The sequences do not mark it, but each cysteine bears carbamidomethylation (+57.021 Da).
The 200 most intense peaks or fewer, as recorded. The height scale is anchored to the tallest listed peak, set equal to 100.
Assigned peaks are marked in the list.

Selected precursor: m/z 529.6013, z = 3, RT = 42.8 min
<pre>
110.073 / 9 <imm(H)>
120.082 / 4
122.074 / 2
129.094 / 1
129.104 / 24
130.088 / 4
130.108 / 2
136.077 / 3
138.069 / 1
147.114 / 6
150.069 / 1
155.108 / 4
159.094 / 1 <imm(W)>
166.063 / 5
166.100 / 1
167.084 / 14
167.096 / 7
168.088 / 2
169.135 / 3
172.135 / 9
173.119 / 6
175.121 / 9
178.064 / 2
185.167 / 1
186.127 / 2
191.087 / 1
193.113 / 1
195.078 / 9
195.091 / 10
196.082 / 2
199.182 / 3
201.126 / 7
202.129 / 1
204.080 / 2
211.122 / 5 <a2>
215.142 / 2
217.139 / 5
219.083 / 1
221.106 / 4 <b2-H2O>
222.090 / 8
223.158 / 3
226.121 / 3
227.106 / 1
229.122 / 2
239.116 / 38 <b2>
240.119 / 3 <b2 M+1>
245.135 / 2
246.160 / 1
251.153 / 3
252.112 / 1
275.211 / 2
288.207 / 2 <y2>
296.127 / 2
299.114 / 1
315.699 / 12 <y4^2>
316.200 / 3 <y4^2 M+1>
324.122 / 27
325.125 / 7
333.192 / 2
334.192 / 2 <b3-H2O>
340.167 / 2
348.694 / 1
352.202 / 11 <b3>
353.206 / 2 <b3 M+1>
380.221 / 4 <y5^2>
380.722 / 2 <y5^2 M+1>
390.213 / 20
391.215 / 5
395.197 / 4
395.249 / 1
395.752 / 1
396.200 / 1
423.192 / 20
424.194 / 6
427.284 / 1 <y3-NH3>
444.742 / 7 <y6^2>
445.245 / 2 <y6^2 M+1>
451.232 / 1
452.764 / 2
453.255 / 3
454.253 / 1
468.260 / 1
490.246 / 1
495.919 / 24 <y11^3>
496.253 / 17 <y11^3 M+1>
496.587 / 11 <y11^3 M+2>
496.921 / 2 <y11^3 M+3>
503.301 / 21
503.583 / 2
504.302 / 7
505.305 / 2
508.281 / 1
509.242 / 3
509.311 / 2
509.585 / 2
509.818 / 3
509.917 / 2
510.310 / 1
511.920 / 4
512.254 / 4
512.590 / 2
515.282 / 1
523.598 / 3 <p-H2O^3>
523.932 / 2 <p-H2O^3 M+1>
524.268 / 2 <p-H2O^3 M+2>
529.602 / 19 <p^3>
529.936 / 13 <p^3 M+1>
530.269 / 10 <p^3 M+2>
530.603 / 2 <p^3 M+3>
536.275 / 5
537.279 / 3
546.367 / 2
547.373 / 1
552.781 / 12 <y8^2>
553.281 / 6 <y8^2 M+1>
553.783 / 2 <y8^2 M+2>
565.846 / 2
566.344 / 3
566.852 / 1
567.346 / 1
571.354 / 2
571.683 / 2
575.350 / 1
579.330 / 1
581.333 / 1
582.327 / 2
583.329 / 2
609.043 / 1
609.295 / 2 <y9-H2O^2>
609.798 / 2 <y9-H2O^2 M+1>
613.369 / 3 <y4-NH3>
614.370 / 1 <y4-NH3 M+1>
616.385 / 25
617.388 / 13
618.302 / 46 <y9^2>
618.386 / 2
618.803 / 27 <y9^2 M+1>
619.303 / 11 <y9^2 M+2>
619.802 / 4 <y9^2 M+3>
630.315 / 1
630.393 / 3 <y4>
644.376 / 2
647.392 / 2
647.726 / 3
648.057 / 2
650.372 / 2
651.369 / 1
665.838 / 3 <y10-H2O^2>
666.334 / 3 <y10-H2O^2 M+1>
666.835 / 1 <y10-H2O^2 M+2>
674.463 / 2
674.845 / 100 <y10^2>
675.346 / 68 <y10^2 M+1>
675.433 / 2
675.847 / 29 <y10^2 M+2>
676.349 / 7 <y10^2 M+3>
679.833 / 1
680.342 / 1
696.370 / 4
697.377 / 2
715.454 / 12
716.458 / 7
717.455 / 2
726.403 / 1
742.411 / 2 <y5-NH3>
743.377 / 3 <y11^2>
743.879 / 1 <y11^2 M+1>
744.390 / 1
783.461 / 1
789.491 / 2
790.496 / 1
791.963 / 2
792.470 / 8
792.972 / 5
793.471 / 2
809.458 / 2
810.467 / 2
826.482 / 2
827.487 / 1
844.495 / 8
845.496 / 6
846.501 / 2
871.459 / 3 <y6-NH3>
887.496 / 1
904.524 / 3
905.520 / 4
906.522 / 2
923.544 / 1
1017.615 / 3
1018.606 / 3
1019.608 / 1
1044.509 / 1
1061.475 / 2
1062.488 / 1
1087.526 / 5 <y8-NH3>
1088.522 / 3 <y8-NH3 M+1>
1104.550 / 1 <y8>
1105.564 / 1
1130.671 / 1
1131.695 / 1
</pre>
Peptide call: THLMSEEEWRRL
Estimated probability: 0.99
PTMs: none
Elemental formula: C68H107N21O21S
Calculated mass: 1585.7671 Da
Backbone bonds with an ion: 8 of 11
From protein: Cyclin-dependent kinases regulatory subunit 2 (CKS2, P33552)
Protein's organism: Homo sapiens
Precursor neutral mass: 1585.782 Da
Order not shown by the fragments: S5-E6, W9-R10, R11-L12

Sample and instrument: Sample organism: Homo sapiens. Fragmentation used: HCD.